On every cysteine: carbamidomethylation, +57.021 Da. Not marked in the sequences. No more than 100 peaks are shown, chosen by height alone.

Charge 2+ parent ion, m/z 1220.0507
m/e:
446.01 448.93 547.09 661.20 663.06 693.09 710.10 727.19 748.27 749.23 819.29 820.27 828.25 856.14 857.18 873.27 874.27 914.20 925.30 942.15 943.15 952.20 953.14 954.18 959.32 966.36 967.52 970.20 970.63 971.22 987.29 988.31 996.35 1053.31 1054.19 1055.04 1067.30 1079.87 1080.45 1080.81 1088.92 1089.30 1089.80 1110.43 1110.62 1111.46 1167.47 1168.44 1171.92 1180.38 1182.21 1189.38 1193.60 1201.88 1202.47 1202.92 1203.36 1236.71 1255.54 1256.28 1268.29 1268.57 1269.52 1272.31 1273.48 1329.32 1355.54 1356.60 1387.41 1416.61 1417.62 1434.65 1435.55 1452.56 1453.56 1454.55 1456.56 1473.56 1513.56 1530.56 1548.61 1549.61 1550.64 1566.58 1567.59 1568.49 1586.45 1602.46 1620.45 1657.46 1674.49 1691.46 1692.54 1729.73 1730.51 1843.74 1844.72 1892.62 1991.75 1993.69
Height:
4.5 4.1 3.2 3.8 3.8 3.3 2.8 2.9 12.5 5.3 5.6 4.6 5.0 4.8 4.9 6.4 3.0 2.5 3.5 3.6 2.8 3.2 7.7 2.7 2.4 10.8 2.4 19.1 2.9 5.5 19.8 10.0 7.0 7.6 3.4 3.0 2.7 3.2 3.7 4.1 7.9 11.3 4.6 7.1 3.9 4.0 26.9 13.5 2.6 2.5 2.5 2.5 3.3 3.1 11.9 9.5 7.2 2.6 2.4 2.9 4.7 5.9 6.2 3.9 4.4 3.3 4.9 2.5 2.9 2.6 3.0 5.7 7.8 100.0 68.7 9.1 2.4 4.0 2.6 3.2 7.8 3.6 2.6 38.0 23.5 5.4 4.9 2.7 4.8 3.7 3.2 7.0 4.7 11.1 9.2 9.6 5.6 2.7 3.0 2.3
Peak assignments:
- 661.20: y6
- 748.27: y7 +S
- 819.29: y8 +A
- 966.36: y9 +F
- 1053.31: y10 +S
- 1110.43: y11 +G
- 1167.47: y12 +G
- 1268.57: y13 +T
- 1355.54: y14 +S
- 1452.56: y15 +P
- 1566.58: y16 +N
- 1729.73: y17 +Y
- 1843.74: y18 +N
- 1089.30: y20(2+) +WF
- 710.10: b5
- 873.27: b6 +Y
- 987.29: b7 +N
- 1473.56: b13
- 1892.62: b17
- 1993.69: b18 +T
- 1434.65: y15-H2O
- 1435.55: y15-NH3
- 1548.61: y16-H2O
- 693.09: b5-NH3
- 856.14: b6-NH3
- 970.20: b7-NH3
- 1067.30: b8-NH3
- 1255.54: b10-NH3
- 1456.56: b13-NH3
- 1602.46: b14-H2O
- 1674.49: b15-NH3
- 959.32: a7
- 749.23: y7+i
- 874.27: b6+i
- 967.52: y9+i
- 988.31: b7+i
- 1054.19: y10+i
- 1168.44: y12+i
- 1356.60: y14+i
- 1453.56: y15+i
- 1567.59: y16+i
- 1844.72: y18+i
Leading candidate: FDWFNYNPSTGGSFASNTGLTR - 0.99
Mods: none | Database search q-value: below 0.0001

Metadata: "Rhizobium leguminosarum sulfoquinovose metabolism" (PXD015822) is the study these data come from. This one is from Rhizobium cf. leguminosarum. The sample: material: whole cell lysate; treatment: sulfoquinovose. Digestion: trypsin. The fragmentation method was CID, and the measurements were made on LTQ Orbitrap Elite. The fragment scans are low resolution (about ±0.5 m/z).